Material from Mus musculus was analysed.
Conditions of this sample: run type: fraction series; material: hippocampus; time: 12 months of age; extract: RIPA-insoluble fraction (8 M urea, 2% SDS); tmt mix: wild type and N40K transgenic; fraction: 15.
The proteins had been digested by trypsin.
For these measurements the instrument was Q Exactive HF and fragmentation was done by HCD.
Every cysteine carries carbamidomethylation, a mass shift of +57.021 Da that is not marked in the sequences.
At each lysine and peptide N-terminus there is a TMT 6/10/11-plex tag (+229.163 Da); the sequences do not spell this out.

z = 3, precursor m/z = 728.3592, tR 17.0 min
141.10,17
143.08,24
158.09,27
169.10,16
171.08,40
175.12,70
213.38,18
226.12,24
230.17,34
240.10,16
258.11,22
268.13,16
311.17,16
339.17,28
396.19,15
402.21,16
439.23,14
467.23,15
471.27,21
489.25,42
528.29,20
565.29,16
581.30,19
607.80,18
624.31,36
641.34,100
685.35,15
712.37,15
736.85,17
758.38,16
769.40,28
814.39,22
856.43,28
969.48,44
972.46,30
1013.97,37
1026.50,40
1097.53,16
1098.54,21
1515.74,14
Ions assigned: 175.12: y1+ +R | 471.27: y5+ | 528.29: y6+ +G | 641.34: y7+ +P(ox) | 712.37: y8+ +A | 769.40: y9+ +G | 856.43: y10+ +S | 969.48: y11+ +P(ox) | 1026.50: y12+ +G | 1097.53: y13+ +A | 489.25: b3+ +SGD | 607.80: b11++ | 158.09: y1-NH3+ | 624.31: y7-NH3+ | 685.35: b5-NH3+ | 814.39: b6-NH3+ | 972.46: b8-NH3+ | 141.10: internal PA-CO | 143.08: internal GP(ox)-CO | 169.10: internal PA | 171.08: internal GP(ox) | 226.12: internal GPA | 240.10: internal GP(ox)S-H2O | 258.11: internal GP(ox)S | 268.13: internal P(ox)GP | 339.17: internal PAGP(ox) | 396.19: internal P(ox)GPAG | 467.23: internal P(ox)GPAGA | 230.17: cleaved tag | 1098.54: y13+ iso1
Putative peptide: SGDRGETGPAGP(ox)SGAP(ox)GPAGAR
Conf.: 0.90
Alternative assignments: none in contention
Calculated mass: 2182.0566 Da
Explained intensity: 82%
Cleavages seen: 11 of 21
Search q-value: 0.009
Order taken from the database: S1-D3, R4-P9, P18-A21